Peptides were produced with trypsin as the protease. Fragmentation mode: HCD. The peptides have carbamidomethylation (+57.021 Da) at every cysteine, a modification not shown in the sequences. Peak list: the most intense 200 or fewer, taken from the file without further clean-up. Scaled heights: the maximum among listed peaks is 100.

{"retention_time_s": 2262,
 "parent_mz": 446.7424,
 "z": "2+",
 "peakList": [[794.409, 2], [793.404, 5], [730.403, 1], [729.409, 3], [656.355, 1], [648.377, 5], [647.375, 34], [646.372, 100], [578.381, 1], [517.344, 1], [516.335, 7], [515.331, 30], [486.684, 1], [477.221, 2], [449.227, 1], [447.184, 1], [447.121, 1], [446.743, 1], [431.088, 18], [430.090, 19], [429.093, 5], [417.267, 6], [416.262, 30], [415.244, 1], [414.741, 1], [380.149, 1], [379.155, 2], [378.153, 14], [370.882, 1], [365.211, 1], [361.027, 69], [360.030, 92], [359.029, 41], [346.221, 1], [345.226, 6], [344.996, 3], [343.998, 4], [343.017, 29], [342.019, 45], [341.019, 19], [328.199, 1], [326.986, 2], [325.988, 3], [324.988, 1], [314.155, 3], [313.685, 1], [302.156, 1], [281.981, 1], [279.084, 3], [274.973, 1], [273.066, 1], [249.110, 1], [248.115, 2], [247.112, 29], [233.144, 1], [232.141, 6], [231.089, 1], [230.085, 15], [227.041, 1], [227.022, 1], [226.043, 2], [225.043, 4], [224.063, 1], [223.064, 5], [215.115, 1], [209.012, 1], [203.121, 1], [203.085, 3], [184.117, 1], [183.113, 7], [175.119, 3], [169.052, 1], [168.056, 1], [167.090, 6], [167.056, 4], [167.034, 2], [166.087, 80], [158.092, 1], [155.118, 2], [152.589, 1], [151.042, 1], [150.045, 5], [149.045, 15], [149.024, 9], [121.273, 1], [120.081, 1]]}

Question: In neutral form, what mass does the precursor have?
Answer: Taking the proton mass 1.00728 off the m/z and then multiplying by 2 gives 891.470 Da.

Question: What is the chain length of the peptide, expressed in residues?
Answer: The peptide is 8 residues long.

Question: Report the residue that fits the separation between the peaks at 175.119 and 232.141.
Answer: The spacing of 57.022 matches glycine (G), whose residue mass is 57.021.

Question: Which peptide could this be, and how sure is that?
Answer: {"VM(+15.99)MVALGR": "firm"}

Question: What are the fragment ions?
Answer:
175.12: y1
232.14: y2
345.23: y3
416.26: y4
515.33: y5
646.37: y6
793.40: y7
247.11: b2
378.15: b3
477.22: b4
158.09: y1-NH3
215.12: y2-NH3
328.20: y3-NH3
729.41: y7-CH4SO
183.11: b2-CH4SO
314.16: b3-CH4SO
449.23: a4
414.74: p-CH4SO(2+)
446.74: p(2+)
302.16: int. MVA
184.12: b2-CH4SO 13C
233.14: y2 13C
248.12: b2 13C
379.16: b3 13C
417.27: y4 13C
516.34: y5 13C
517.34: y5 13C2
647.38: y6 13C
648.38: y6 13C2
794.41: y7 13C

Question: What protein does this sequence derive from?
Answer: mRNA turnover protein 4 homolog (MRTO4, Q9UKD2), residues 72 to 79.

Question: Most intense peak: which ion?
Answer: Peak at m/z 646.372, assigned y6: the last 6 residues (MVALGR), charge 1+.

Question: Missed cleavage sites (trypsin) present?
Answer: Count: 0.

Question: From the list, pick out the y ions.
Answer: y1, y2, y3, y4, y5, y6 and y7.